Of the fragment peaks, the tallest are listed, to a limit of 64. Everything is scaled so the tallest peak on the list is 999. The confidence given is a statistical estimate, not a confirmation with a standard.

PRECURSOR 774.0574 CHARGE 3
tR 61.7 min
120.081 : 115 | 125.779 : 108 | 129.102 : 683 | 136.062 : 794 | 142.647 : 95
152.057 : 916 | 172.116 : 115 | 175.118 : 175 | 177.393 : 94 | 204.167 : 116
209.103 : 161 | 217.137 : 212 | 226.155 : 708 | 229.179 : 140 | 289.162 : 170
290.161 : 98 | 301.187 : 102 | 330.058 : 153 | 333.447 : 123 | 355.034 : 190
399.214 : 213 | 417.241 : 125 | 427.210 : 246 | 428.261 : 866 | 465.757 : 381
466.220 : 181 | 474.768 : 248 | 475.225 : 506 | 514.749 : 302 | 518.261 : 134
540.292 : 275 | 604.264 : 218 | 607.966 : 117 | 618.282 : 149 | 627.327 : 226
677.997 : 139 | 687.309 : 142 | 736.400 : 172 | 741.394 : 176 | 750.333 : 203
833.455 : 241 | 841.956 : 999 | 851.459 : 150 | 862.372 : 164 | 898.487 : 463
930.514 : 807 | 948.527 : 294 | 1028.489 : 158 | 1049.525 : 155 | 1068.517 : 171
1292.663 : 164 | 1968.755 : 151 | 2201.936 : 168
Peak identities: 175.12 (y(1)) | 428.26 (y(4)) | 466.22 (y(9)^2) | 1028.49 (y(10)) | 514.75 (y(10)^2) | 427.21 (b(4)) | 540.29 (b(5)) | 627.33 (b(6)) | 1292.66 (b(13)) | 736.40 (y(8)-H3PO4) | 833.46 (y(9)-H3PO4) | 417.24 (y(9)-H3PO4^2) | 930.51 (y(10)-H3PO4) | 465.76 (y(10)-H3PO4^2) | 841.96 (y(18)-H3PO4^2) | 898.49 (y(19)-H3PO4^2) | 1049.53 (b(11)-H2O) | 399.21 (a(4)) | 741.39 (parent-H3PO4^3) | 209.10 (internal-AH) | 226.16 (internal-PK) | 120.08 (Imm-F)
Best candidate: FAAHISPAQGSPKPPPAAS[Phospho]PGVR (strong)
Mods: phosphorylation on S19; Molecular formula: C101H159N30O31P; Theoretical neutral mass: 2319.1525 Da; Error: -0.9 ppm; Intensity explained: 51%; Backbone bonds with an ion: 7 of 22; Neutral mass: 2319.150 Da

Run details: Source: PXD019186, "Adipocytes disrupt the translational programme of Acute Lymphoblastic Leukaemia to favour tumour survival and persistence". The biological source of the sample is Homo sapiens. The sample: strain: Nalm-6; material: leukaemia cells isolated from co-culture; health: acute lymphoblastic leukaemia; medium: RPMI 1640 with 10% FBS; extract: phosphopeptides (TiO2 enrichment). The digesting enzyme was trypsin. The spectra were recorded on Q Exactive.